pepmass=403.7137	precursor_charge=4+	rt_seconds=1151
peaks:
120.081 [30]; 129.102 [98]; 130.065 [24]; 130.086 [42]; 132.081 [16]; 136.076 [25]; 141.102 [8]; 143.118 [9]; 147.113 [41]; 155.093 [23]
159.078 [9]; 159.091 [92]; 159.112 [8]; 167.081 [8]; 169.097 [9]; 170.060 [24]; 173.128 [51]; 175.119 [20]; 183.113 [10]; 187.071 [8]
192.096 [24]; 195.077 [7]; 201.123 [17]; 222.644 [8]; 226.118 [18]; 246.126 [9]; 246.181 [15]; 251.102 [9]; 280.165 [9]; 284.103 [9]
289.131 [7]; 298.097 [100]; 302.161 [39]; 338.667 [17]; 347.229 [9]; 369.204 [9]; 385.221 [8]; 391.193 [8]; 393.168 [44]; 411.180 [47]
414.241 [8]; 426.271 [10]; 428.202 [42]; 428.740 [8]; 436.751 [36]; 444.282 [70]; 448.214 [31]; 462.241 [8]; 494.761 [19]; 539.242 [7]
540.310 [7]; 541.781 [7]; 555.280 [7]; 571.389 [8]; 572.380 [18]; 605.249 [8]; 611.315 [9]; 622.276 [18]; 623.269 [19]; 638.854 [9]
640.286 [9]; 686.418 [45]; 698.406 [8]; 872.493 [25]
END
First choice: HC[Carbamidomethyl]LQTVWNKPTVK selected as M+1 (0.70) / HC[Carbamidomethyl]LQ[Deamidated]TVWNKPTVK (0.20)
A deamidated peptide is hard to tell from a heavier isotope of the unmodified one.
Species: Homo sapiens
Observed mass: 1610.826 Da (M+1 peak)
Marked peaks (top candidate):
mz,ion
129.102,y1-H2O
130.086,y1-NH3
147.113,y1
159.091,imm(W)
173.128,int TV-CO
183.113,int TV-H2O
201.123,int TV
222.644,y4++
246.181,y2
298.097,b2
347.229,y3
369.204,y12++++
393.168,b3-H2O
411.180,b3
426.271,y4-H2O
436.751,y7++
444.282,y4
539.242,b4
572.380,y5
622.276,b5-H2O
640.286,b5
686.418,y6
872.493,y7

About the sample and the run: Organism: Homo sapiens. Sample details: material: extracellular vesicles from monocyte-derived macrophages. The proteins underwent trypsin digestion. Fragmented by HCD.